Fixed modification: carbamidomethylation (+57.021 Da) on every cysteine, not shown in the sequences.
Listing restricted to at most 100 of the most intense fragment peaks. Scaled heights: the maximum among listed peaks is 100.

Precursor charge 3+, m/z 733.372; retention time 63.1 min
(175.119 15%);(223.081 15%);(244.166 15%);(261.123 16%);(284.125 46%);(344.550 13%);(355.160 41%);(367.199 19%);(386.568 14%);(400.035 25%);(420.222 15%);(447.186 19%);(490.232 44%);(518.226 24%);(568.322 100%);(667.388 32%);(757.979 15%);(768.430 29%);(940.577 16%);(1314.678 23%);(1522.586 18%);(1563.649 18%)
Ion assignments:
175.119,y(1)
568.322,y(5)
667.388,y(6)
768.430,y(7)
1314.678,y(13)
261.123,b(2)
447.186,b(4)
518.226,b(5)
490.232,a(5)
284.125,internal PGE
355.160,internal PGEA
367.199,internal APPT
Peptide call: YPGEAPPTAPPGASHTVPPAQR
Match probability: 0.90
Could also be: none in contention
PTMs: none
Theoretical neutral mass: 2197.0916 Da
Explained intensity: 71%
Bond coverage: 8 of 21
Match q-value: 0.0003
Source protein: Uncharacterized protein (CHLRE_09g391208v5, A8J1A6)
Protein's organism: Chlamydomonas reinhardtii
Order not fixed by the main ion series: Y1-P2, G3-E4, P6-A9, P10-H15, P18-Q21

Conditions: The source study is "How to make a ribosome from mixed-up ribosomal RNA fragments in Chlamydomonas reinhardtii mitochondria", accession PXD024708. Species of origin: Chlamydomonas reinhardtii. The study characterises the mitochondrial ribosome of the green alga Chlamydomonas reinhardtii by biochemistry, cryo-EM, cryo-ET and amiRNA knockdowns. Mitoribosomes were isolated from purified mitochondria by sucrose density gradients, and gradient fractions were analysed by nanoLC-MS/MS to identify their protein composition. Only one run is deposited here. The proteins underwent trypsin digestion. The experiment used Q Exactive as its mass spectrometer.